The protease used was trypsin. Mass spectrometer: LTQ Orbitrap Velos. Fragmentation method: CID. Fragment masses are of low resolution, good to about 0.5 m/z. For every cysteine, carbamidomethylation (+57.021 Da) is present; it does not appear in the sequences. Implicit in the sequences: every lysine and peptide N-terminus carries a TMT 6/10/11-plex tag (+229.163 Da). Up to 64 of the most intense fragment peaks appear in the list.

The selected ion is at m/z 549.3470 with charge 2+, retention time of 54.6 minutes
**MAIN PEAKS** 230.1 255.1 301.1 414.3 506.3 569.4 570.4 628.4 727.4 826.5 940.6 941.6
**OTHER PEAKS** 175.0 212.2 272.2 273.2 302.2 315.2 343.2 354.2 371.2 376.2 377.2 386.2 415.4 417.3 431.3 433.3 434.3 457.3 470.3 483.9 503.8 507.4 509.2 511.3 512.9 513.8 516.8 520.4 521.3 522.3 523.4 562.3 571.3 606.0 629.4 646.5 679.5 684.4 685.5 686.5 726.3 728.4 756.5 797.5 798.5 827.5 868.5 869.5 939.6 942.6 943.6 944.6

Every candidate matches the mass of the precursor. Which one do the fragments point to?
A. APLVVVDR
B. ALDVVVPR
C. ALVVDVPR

Option B: ALDVVVPR. Series b and y, matched ions: 4 for A, 13 for B and 11 for C.

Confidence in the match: almost certain
Peak labels: {"175.0": "y1", "255.1": "y2-NH3", "272.2": "y2", "301.1": "b1", "354.2": "y3-NH3", "371.2": "y3", "386.2": "a2", "414.3": "b2", "415.4": "b2 iso1", "470.3": "y4", "511.3": "b3-H2O", "569.4": "y5", "570.4": "y5 iso1", "628.4": "b4", "629.4": "b4 iso1", "684.4": "y6", "727.4": "b5", "728.4": "b5 iso1", "797.5": "y7", "826.5": "b6", "827.5": "b6 iso1"}